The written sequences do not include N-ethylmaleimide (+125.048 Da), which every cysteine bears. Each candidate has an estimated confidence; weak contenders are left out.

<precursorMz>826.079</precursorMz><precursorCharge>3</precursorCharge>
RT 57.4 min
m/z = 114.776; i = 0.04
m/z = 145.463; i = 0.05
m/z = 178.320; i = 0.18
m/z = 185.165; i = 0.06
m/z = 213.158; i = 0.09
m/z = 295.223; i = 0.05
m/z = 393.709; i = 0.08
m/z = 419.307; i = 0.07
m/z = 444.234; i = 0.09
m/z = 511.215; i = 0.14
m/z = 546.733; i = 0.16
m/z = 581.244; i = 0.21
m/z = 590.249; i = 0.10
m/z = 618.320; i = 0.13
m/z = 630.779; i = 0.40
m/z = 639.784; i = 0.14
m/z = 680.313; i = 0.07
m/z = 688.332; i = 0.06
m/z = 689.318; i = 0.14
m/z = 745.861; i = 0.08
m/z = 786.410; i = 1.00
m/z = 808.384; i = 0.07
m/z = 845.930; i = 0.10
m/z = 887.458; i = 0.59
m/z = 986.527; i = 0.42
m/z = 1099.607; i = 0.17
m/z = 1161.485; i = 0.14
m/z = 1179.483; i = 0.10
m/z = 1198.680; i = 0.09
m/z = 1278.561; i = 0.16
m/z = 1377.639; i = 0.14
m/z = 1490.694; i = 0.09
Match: YMHYSPQNASVVLVTPAPGTSTR (90%)
PTMs: none
Calculated mass: 2475.2216 Da
Intensity explained: 84%
Cleavages seen: 9 of 22
Measured neutral mass: 2475.215 Da
What each peak is: y6 (618.320) | y8 (786.410) | y8^2 (393.709) | y9 (887.458) | y9^2 (444.234) | y10 (986.527) | y11 (1099.607) | y12 (1198.680) | b8^2 (511.215) | b9^2 (546.733) | b10 (1179.483) | b10^2 (590.249) | b11 (1278.561) | b11^2 (639.784) | b12 (1377.639) | b12^2 (689.318) | b13^2 (745.861) | b10-H2O (1161.485) | b10-H2O^2 (581.244) | b11-H2O^2 (630.779) | b12-H2O^2 (680.313)

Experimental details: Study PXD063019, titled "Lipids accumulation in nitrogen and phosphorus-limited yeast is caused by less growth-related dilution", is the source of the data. Species in the dataset: Yarrowia lipolytica and Rhodotorula toruloides. Experimental condition: strain: IFO0880; material: cells; method: label-free data-dependent acquisition, Orbitrap Fusion Lumos. Proteins were proteolysed with trypsin. Fragmentation | HCD.